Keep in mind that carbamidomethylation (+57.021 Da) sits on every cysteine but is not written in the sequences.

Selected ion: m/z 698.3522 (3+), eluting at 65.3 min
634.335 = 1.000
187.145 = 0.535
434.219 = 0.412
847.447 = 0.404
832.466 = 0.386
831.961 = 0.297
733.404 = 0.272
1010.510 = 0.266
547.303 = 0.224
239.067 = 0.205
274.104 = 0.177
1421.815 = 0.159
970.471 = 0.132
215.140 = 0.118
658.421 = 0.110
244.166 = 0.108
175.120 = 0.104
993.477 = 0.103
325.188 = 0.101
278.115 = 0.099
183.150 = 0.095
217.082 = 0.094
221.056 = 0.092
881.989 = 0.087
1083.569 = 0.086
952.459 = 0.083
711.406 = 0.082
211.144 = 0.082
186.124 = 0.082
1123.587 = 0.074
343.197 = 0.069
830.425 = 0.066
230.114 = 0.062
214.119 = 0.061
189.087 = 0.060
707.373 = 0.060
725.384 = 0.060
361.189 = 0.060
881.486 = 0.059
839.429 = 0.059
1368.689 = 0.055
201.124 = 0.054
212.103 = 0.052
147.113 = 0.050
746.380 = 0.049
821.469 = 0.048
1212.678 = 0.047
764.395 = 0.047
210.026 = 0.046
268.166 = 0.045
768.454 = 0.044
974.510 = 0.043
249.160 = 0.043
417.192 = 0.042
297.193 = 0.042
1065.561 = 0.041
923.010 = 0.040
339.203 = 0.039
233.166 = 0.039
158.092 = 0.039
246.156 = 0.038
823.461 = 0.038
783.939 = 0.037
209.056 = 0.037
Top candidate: SEGLGPLAGGMLYNVSLGMAR
Conf.: near certain
PTMs: none | Chemical formula: C90H149N25O28S2 | Theoretical neutral mass: 2092.0445 Da | Bonds covered: 13 of 20 | Protein match: Ribosomal RNA-processing protein 40 (FUG_LOCUS55240, A0A4U9F230) | Location: 196-216 | Neutral mass: 2092.035 Da
Explained peaks: y6 at 634.335; y4 at 434.219; y8 at 847.447; y7 at 733.404; y9 at 1010.510; y5 at 547.303; b3 at 274.104; b11 at 970.471; y1 at 175.120; y9-NH3 at 993.477; int(GLGP) at 325.188; int(YN) at 278.115; int(PL-CO) at 183.150; b2 at 217.082; b11-H2O at 952.459; int(PL) at 211.144; int(NV-CO) at 186.124; y10 at 1123.587; y8-NH3 at 830.425; int(NV) at 214.119; a2 at 189.087; b8-H2O at 707.373; b8 at 725.384; b10 at 839.429; y13 at 1368.689; int(SL) at 201.124; b9-H2O at 764.395; int(LGP) at 268.166; y4-NH3 at 417.192; int(GPLA) at 339.203; y1-NH3 at 158.092; y2 at 246.156

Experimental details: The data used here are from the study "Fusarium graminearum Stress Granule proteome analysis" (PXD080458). The biological material was derived from Fusarium graminearum. Conditions of this sample: extract: stress granule-enriched fraction. Digestion was done with trypsin. Instrument of acquisition: Q Exactive.